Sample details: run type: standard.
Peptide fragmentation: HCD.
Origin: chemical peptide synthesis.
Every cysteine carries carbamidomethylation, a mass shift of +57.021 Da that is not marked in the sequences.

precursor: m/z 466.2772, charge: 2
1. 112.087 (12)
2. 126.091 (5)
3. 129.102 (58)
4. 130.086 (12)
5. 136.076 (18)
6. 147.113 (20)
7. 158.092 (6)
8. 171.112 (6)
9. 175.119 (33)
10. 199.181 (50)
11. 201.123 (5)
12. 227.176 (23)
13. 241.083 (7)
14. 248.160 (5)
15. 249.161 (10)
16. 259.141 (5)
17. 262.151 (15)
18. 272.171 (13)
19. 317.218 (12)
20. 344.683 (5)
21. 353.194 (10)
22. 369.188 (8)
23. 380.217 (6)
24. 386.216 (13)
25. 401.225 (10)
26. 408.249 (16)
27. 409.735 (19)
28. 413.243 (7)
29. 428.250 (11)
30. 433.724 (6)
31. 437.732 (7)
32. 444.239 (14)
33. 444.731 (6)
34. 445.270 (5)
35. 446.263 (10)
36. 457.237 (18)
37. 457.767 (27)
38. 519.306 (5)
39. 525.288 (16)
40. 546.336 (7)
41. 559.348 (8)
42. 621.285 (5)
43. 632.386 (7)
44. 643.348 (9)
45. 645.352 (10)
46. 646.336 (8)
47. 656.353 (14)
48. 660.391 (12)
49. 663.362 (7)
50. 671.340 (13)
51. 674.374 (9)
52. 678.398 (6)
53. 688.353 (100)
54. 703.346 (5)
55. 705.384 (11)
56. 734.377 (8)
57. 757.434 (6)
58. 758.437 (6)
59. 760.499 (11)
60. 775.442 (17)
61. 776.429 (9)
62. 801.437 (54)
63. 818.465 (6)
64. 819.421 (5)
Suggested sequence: ILYRNPR (fairly high)
Modifications: none
Formula: C42H70N14O10
Monoisotopic mass: 930.5399 Da
Intensity explained: 53%
Order not shown by the fragments: Y3-R4
What each peak is: 175.119 y1+, 272.171 y2+, 386.216 y3+, 705.384 y5+, 353.194 y5++, 818.465 y6+, 409.735 y6++, 227.176 b2+, 546.336 b4+, 660.391 b5+, 757.434 b6+, 158.092 y1-NH3+, 369.188 y3-NH3+, 525.288 y4-NH3+, 688.353 y5-NH3+, 344.683 y5-NH3++, 801.437 y6-NH3+, 401.225 y6-NH3++, 643.348 b5-NH3+, 199.181 a2+, 632.386 a5+, 457.767 precursor-NH3++, 112.087 R-NH3 immonium, 136.076 Y immonium